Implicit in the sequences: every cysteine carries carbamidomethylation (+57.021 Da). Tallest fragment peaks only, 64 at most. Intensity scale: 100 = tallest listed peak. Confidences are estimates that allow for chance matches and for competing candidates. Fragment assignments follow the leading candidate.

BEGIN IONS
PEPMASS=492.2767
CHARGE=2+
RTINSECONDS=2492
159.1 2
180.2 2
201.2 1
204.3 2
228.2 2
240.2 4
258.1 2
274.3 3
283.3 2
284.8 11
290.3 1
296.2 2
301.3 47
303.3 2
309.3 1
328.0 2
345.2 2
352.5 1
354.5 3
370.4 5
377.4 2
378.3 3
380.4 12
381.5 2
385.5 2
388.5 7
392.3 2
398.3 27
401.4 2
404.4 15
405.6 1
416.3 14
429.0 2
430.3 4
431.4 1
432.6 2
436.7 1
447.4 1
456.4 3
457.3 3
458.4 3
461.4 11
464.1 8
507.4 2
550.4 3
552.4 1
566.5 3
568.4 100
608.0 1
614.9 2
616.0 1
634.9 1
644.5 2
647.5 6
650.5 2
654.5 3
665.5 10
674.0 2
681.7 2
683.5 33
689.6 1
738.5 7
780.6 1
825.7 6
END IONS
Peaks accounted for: 204.3 -> y2 +GK, 301.3 -> y3 +P, 568.4 -> y6 +PGI, 284.8 -> y6++, 738.5 -> y8 +GL, 825.7 -> y9 +S, 464.1 -> y10++ +T, 416.3 -> b5, 683.5 -> b8 +PGI, 283.3 -> y3-H2O, 550.4 -> y6-H2O, 404.4 -> y9-H2O++, 228.2 -> b3-H2O, 398.3 -> b5-H2O, 665.5 -> b8-H2O
Peptide candidates:
* GTSGLPGIPGK, 0.99
Mods: none
Formula: C43H74N12O14
Precursor mass error: -6.0 ppm
Observed mass: 982.539 Da

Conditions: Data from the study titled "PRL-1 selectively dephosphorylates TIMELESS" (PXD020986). Sample origin: Drosophila melanogaster. Sample details: strain: S2; material: cells, immunoprecipitated gel band. Digestion: trypsin. Instrument: LTQ Orbitrap Elite, CID. Expect fragment mass errors of up to 0.5 m/z.